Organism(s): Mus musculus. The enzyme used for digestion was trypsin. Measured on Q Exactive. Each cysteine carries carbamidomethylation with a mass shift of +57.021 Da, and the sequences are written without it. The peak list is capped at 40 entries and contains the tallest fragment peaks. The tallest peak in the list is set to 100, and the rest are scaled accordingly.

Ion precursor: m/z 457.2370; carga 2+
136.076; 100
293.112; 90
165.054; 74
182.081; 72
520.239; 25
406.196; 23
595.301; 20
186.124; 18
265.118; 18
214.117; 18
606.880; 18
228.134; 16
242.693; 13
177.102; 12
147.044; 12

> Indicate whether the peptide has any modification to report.
No reportable modification.

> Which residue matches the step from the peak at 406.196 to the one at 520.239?
The observed gap, 114.043, agrees with the residue mass of asparagine (N), 114.043.

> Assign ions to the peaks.
182.081 -> y1 | 293.112 -> b2 | 406.196 -> b3 | 520.239 -> b4 | 265.118 -> a2 | 186.124 -> internal NV-CO | 214.117 -> internal NV | 228.134 -> internal IN | 136.076 -> imm(Y)

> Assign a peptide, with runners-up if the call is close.
YEINVLY
Assignment confidence: 95%

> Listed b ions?
b2, b3 and b4.

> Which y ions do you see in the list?
y1.

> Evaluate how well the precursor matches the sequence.
Using the theoretical m/z of 457.2369, one obtains an error of +0.2 ppm.

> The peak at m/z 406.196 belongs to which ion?
m/z 406.196: b3, the first 3 residues (YEI), charge 1+.